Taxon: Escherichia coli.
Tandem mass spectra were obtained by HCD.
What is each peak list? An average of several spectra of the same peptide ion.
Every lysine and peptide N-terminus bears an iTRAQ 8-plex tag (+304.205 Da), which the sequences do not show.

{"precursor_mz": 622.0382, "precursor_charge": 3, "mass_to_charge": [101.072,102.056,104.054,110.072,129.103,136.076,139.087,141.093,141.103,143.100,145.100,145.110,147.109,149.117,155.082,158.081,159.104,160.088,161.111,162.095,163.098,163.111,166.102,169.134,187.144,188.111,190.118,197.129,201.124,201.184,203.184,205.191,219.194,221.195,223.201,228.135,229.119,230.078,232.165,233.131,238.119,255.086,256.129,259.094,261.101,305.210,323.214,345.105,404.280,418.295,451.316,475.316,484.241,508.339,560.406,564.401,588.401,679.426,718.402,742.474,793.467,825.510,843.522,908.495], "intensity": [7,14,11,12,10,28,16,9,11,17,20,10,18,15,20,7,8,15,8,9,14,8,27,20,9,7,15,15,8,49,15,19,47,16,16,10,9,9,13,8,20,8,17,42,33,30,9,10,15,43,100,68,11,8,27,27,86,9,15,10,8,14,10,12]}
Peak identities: 451.316 y1, 588.401 b3, 475.316 b2, 418.295 b1, 305.210 tag ion, 564.401 y2, 560.406 a3, 238.119 internal PGT-H2O, 256.129 internal PGT, 825.510 b6-H2O, 908.495 y5, 484.241 internal PGTID, 742.474 b5, 345.105 internal DND, 843.522 b6, 679.426 y3, 793.467 y4
Assignment: IGLPGTIDNDIK
Chance of being right: 0.99
Modifications: only the fixed ones | Bond coverage: 10 of 11 | From protein: ATP-dependent 6-phosphofructokinase isozyme 1 (pfkA, P0A796) | Location: 121-132 | Species: Escherichia coli | Order not fixed by the main ion series: P4-G5